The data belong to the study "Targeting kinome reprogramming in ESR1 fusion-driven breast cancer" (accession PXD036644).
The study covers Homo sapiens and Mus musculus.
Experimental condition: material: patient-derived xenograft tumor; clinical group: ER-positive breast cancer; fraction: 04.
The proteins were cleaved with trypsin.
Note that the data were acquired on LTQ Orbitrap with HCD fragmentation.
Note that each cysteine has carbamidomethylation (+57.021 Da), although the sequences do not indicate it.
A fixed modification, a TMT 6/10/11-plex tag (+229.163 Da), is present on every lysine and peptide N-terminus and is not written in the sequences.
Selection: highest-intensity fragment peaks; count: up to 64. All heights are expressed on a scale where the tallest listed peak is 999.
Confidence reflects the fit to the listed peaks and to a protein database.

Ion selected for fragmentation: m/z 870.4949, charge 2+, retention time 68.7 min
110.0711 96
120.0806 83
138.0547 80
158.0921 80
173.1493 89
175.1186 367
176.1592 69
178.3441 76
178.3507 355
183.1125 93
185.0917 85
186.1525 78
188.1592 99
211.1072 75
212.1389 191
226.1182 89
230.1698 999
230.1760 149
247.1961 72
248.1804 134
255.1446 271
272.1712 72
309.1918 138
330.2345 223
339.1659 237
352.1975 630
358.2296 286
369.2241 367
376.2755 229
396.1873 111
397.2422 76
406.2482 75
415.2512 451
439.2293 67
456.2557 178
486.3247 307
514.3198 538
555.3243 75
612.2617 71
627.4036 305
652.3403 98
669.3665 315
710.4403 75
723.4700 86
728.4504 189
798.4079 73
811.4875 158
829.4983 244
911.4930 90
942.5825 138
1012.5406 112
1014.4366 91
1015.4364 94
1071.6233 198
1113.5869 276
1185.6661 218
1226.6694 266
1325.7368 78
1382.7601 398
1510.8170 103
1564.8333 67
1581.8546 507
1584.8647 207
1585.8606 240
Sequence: QGVITTLENVSPPR, 0.99
Mods: only the fixed ones
Precursor mass error: -1.6 ppm
Bonds covered: 13 of 13
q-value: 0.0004
Protein match: Fibronectin (Fn1, P11276)
Organism: Mus musculus
Neutral mass: 1738.975 Da
Peptide ends: one end was not made by the enzyme
Peaks accounted for: y1 175.1186; y2 272.1712; y3 369.2241; y4 456.2557; y5 555.3243; y6 669.3665; y7 798.4079; y8 911.4930; y9 1012.5406; y10 1113.5869; y11 1226.6694; y12 1325.7368; y13 1382.7601; b1 358.2296; b2 415.2512; b3 514.3198; b4 627.4036; b5 728.4504; b6 829.4983; b7 942.5825; b8 1071.6233; b9 1185.6661; y1-NH3 158.0921; y2-NH3 255.1446; y3-NH3 352.1975; y4-NH3 439.2293; y6-NH3 652.3403; b2-H2O 397.2422; b5-H2O 710.4403; b6-H2O 811.4875; a1 330.2345; a3 486.3247; internal SP 185.0917; tag ion 230.1698